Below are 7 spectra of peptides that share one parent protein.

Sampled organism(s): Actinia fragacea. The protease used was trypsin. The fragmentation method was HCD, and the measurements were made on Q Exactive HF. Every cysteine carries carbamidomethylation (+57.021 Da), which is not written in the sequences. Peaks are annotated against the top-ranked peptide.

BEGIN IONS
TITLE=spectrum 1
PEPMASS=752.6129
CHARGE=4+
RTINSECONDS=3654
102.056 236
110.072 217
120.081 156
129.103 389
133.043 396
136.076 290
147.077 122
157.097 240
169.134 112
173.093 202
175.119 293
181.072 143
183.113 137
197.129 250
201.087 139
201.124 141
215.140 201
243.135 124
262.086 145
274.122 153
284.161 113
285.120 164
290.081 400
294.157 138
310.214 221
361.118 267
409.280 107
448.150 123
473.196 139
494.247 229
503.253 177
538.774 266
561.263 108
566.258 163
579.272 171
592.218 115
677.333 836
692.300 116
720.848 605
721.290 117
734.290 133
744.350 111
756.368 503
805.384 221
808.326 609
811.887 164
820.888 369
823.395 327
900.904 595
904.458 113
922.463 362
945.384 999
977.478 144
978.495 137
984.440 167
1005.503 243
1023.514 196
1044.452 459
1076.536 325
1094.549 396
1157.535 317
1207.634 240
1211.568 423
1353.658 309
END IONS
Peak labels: 102.056 [a1], 110.072 [immonium H], 133.043 [immonium C(cam)], 169.134 [int(PV-CO)], 173.093 [int(TA)], 175.119 [y1], 183.113 [int(VT-H2O)], 197.129 [int(PV)], 201.087 [int(EA)], 201.124 [int(VT)], 215.140 [a2], 243.135 [b2], 262.086 [int(CE-CO)], 274.122 [int(LC)], 284.161 [int(SPV)], 290.081 [int(CE)], 310.214 [int(PVL)], 361.118 [int(CEA)], 409.280 [int(PVLV)], 448.150 [int(CEAS)], 473.196 [y8(2+)], 503.253 [b10-H2O(2+)], 538.774 [b11-H2O(2+)], 561.263 [y5], 566.258 [b5], 579.272 [y10(2+)], 677.333 [y12(2+)], 692.300 [b7-H2O], 720.848 [y13(2+)], 721.290 [y6], 756.368 [y14(2+)], 805.384 [b8-H2O], 808.326 [y7], 811.887 [y15-H2O(2+)], 820.888 [y15(2+)], 823.395 [b8], 900.904 [y16(2+)], 904.458 [b9-H2O], 922.463 [b9], 945.384 [y8], 1005.503 [b10-H2O], 1023.514 [b10], 1044.452 [y9], 1076.536 [b11-H2O], 1094.549 [b11], 1157.535 [y10], 1207.634 [b12], 1353.658 [y12]
Proposed peptides:
1) ELDAHSGLVTALCEASPVLVHSCSPSDR (prob. 0.99)

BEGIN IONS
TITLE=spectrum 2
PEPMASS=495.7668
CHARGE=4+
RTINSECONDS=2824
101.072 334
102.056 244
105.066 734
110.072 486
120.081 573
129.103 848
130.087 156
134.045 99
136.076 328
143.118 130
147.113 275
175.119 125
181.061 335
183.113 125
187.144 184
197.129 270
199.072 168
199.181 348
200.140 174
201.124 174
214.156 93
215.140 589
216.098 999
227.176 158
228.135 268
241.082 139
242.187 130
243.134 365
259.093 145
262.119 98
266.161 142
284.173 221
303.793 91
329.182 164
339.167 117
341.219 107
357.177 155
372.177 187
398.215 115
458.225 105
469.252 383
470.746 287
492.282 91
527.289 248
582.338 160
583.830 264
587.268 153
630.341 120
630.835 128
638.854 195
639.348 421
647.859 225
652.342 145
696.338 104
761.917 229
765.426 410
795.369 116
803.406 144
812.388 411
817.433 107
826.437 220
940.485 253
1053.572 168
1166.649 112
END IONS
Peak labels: 101.072 [immonium Q], 102.056 [immonium E], 110.072 [immonium H], 129.103 [y1-H2O], 130.087 [y1-NH3], 147.113 [y1], 199.072 [b2-NH3], 199.181 [int(LL-CO)], 200.140 [int(VQ-CO)], 215.140 [int(LE-CO)], 216.098 [b2], 227.176 [int(LL)], 228.135 [int(VQ)], 241.082 [int(EE-H2O)], 242.187 [int(LK)], 243.134 [int(LE)], 259.093 [int(EE)], 266.161 [y2-H2O], 284.173 [y2], 329.182 [b3], 339.167 [int(EVQ-H2O)], 341.219 [int(VQL)], 357.177 [int(EVQ)], 372.177 [int(LEE)], 398.215 [y3], 458.225 [b4], 469.252 [y4], 470.746 [y8(2+)], 527.289 [y9(2+)], 582.338 [y5], 583.830 [y10(2+)], 587.268 [b5], 638.854 [y11-H2O(2+)], 639.348 [y11-NH3(2+)], 647.859 [y11(2+)], 761.917 [y13(2+)], 795.369 [y7-NH3], 812.388 [y7], 817.433 [y14-H2O(2+)], 826.437 [y14(2+)], 940.485 [y8], 1053.572 [y9], 1166.649 [y10]
Proposed peptides:
1) SQLEEVQLLKDDIANHK (prob. 0.99)

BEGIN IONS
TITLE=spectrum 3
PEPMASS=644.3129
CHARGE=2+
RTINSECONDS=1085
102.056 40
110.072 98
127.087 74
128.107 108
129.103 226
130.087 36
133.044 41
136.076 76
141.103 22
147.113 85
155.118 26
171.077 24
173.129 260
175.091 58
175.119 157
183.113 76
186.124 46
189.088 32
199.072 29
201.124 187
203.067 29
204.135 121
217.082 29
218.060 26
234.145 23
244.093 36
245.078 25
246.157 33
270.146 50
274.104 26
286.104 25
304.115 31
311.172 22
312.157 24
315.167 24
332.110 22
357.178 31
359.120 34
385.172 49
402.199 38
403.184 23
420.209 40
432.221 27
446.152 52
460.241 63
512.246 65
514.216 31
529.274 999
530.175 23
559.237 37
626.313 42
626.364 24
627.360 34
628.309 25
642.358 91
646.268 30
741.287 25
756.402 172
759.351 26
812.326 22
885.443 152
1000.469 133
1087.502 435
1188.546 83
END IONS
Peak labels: 102.056 [immonium E], 171.077 [int(TS-H2O)], 173.129 [a2], 175.119 [y1], 183.113 [b2-H2O], 189.088 [int(TS)], 201.124 [b2], 203.067 [int(SD)], 217.082 [int(DE-CO)], 244.093 [int(EN)], 245.078 [int(DE)], 270.146 [b3-H2O], 286.104 [int(TSD-H2O)], 304.115 [int(TSD)], 332.110 [int(SDE)], 357.178 [int(ENI)], 359.120 [int(DEN)], 385.172 [b4-H2O], 403.184 [b4], 432.221 [y3], 446.152 [int(SDEN)], 512.246 [y4-NH3], 514.216 [b5-H2O], 529.274 [y4], 642.358 [y5], 646.268 [b6], 756.402 [y6], 759.351 [b7], 885.443 [y7], 1000.469 [y8], 1087.502 [y9], 1188.546 [y10]
Proposed peptides:
1) VTSDENIPQER (prob. 0.99)

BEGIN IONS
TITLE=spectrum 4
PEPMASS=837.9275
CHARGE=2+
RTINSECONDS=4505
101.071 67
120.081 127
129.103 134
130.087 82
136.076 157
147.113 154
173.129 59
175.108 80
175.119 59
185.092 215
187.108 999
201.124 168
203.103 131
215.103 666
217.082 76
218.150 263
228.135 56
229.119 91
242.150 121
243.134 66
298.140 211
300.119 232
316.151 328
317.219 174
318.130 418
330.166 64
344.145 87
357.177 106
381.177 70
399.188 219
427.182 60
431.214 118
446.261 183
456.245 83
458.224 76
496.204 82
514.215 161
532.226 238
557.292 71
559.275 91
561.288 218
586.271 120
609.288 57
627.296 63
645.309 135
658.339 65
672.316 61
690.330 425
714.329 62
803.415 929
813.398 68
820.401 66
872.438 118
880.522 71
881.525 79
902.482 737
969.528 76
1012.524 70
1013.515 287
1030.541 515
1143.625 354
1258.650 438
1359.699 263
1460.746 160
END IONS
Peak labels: 101.071 [immonium Q], 129.103 [y1-H2O], 130.087 [y1-NH3], 147.113 [y1], 175.108 [int(TT-CO)], 185.092 [int(TT-H2O)], 187.108 [a2], 201.124 [y2-NH3], 203.103 [int(TT)], 215.103 [b2], 217.082 [int(TD)], 218.150 [y2], 228.135 [int(QV)], 229.119 [int(DL)], 242.150 [int(LQ)], 243.134 [int(IE)], 298.140 [b3-H2O], 300.119 [int(TTD-H2O)], 316.151 [b3], 317.219 [y3], 318.130 [int(TTD)], 330.166 [int(TDL)], 344.145 [int(DEV)], 357.177 [int(DLQ)], 399.188 [b4-H2O], 431.214 [int(TTDL)], 446.261 [y4], 456.245 [int(DLQV)], 458.224 [int(TDLQ)], 514.215 [b5-H2O], 532.226 [b5], 561.288 [y5], 627.296 [b6-H2O], 645.309 [b6], 672.316 [y6-H2O], 690.330 [y6], 803.415 [y7], 872.438 [b8], 902.482 [y8], 1012.524 [y9-H2O], 1013.515 [y9-NH3], 1030.541 [y9], 1143.625 [y10], 1258.650 [y11], 1359.699 [y12], 1460.746 [y13]
Proposed peptides:
1) DVTTDLQVIEDEVAK (prob. 0.99)

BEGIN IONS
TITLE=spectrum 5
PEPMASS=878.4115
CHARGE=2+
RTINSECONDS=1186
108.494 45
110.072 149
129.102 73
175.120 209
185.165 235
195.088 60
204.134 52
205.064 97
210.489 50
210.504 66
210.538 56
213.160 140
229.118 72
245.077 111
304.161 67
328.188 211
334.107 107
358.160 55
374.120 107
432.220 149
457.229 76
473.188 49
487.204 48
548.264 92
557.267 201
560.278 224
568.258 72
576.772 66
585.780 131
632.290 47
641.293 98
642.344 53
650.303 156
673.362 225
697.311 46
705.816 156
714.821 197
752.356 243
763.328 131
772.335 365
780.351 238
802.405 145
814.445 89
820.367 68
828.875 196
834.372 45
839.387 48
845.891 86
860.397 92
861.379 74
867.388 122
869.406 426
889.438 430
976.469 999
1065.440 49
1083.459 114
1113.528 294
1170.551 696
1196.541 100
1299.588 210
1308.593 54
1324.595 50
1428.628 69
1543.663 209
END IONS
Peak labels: 110.072 [immonium H], 175.120 [y1], 185.165 [a2], 195.088 [int(GH)], 213.160 [b2], 229.118 [int(LD)], 245.077 [int(DE)], 304.161 [y2], 328.188 [b3], 358.160 [int(LDE)], 374.120 [int(DEE)], 432.220 [y3], 457.229 [b4], 487.204 [int(LDEE)], 548.264 [y9-H2O(2+)], 557.267 [y9(2+)], 560.278 [y4], 568.258 [b5-H2O], 576.772 [y10-H2O(2+)], 585.780 [y10(2+)], 641.293 [y11-H2O(2+)], 650.303 [y11(2+)], 673.362 [y5], 705.816 [y12-H2O(2+)], 714.821 [y12(2+)], 752.356 [a7], 763.328 [y13-H2O(2+)], 772.335 [y13(2+)], 780.351 [b7], 802.405 [y6], 820.367 [y14-NH3(2+)], 828.875 [y14(2+)], 839.387 [a8], 867.388 [b8], 869.406 [prec-H2O(2+)], 889.438 [y7], 976.469 [y8], 1065.440 [b10-H2O], 1083.459 [b10], 1113.528 [y9], 1170.551 [y10], 1196.541 [b11], 1299.588 [y11], 1324.595 [b12], 1428.628 [y12], 1543.663 [y13]
Proposed peptides:
1) VLDEEGHSSELQQER (prob. 0.99)

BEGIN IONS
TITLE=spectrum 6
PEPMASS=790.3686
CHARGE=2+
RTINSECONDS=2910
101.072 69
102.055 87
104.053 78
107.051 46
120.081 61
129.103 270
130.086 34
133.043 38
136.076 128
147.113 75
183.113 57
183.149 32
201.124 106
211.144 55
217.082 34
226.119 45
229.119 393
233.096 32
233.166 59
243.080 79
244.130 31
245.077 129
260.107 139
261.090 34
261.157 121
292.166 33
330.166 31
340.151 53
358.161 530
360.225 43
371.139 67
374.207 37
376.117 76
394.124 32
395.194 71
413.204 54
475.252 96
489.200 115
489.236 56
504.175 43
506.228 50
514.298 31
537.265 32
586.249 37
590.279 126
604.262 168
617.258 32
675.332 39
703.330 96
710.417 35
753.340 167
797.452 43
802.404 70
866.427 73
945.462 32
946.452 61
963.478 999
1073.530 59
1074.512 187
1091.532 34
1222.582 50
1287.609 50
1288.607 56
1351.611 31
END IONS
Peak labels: 101.072 [immonium Q], 102.055 [immonium E], 104.053 [immonium M], 129.103 [y1-H2O], 130.086 [y1-NH3], 136.076 [immonium Y], 147.113 [y1], 183.149 [int(PL-CO)], 201.124 [a2], 211.144 [int(PL)], 217.082 [int(DE-CO)], 226.119 [int(QP)], 229.119 [b2], 233.096 [int(EM-CO)], 243.080 [int(EM-H2O)], 244.130 [y2-NH3], 245.077 [int(DE)], 260.107 [int(MQ)], 261.090 [int(EM)], 261.157 [y2], 330.166 [a3], 340.151 [b3-H2O], 358.161 [b3], 360.225 [y3], 374.207 [int(PLY)], 376.117 [int(DEM)], 394.124 [int(YDD)], 475.252 [y4], 489.200 [b4], 489.236 [int(PLYD)], 504.175 [int(DEMQ)], 537.265 [y9-H2O(2+)], 590.279 [y5], 604.262 [int(PLYDD)], 617.258 [b5], 703.330 [int(PLYDDV)], 753.340 [y6], 866.427 [y7], 945.462 [y8-H2O], 946.452 [y8-NH3], 963.478 [y8], 1073.530 [y9-H2O], 1074.512 [y9-NH3], 1091.532 [y9], 1222.582 [y10], 1351.611 [y11]
Proposed peptides:
1) LDEMQPLYDDVNK (prob. 0.99)

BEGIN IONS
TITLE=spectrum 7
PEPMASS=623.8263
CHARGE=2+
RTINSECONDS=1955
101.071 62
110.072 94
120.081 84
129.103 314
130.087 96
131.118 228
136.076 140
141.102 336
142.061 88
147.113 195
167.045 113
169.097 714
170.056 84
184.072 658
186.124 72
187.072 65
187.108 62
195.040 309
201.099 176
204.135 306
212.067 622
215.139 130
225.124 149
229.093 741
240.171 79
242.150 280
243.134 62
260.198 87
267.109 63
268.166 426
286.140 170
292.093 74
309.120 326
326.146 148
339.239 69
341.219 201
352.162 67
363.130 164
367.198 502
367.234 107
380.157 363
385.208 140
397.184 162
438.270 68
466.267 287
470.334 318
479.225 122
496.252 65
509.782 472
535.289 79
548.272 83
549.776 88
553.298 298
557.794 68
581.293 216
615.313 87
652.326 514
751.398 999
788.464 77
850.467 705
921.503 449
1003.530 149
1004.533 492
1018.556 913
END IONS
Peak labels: 129.103 [y1-H2O], 130.087 [y1-NH3], 136.076 [immonium Y], 141.102 [int(PA-CO)], 147.113 [y1], 169.097 [int(PA)], 186.124 [y2-H2O], 187.072 [int(AD)], 187.108 [y2-NH3], 201.099 [a2], 204.135 [y2], 212.067 [b2-NH3], 229.093 [b2], 268.166 [int(PAV)], 286.140 [int(VAD)], 309.120 [b3-NH3], 326.146 [b3], 341.219 [int(AVVA)], 367.198 [y3], 367.234 [int(PAVV)], 380.157 [b4-NH3], 385.208 [int(VVAD)], 397.184 [b4], 438.270 [int(PAVVA)], 466.267 [y4], 479.225 [b5-NH3], 496.252 [b5], 509.782 [y10(2+)], 553.298 [int(PAVVAD)], 557.794 [y11-H2O(2+)], 581.293 [y5], 615.313 [prec-NH3(2+)], 652.326 [y6], 751.398 [y7], 850.467 [y8], 921.503 [y9], 1018.556 [y10]
Proposed peptides:
1) NNPAVVADVYGK (prob. 0.99)

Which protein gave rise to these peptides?
Nesprin-1-like (LOC116308019, A0A6P8J3K3, Actinia tenebrosa).